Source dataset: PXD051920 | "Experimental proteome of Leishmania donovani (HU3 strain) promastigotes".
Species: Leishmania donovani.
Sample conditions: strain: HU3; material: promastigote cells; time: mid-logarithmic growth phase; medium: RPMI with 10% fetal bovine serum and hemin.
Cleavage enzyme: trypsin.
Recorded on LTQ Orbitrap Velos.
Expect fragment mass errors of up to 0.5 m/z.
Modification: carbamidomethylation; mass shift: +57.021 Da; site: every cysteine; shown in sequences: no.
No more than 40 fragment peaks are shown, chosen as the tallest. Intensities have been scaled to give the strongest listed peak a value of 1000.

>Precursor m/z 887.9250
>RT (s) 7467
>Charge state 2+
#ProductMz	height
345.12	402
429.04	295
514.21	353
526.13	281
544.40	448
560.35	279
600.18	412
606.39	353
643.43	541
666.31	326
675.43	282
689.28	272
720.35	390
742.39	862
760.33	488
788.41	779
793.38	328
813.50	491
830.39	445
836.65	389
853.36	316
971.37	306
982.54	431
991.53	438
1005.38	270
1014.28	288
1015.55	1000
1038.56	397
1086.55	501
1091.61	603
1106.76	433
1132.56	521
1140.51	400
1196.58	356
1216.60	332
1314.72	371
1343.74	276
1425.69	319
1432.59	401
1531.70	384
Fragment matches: {"y5": 514.21, "y6": 643.43, "y7": 742.39, "y8": 813.50, "y10": 1015.55, "y11": 1086.55, "y17^2": 830.39, "b7": 689.28, "b8": 760.33, "b12": 1132.56, "b15": 1432.59, "b16": 1531.70, "a11": 1005.38}
Suggested sequence: DGSDSVQAMAAVEGNVPK, firm, 99%
Chemical formula: C72H119N21O29S; Monoisotopic mass: 1773.8203 Da; Error: +8.5 ppm; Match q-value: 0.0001; Residues whose order the peaks leave open: G2-Q7, M9-A10, G14-N15, P17-K18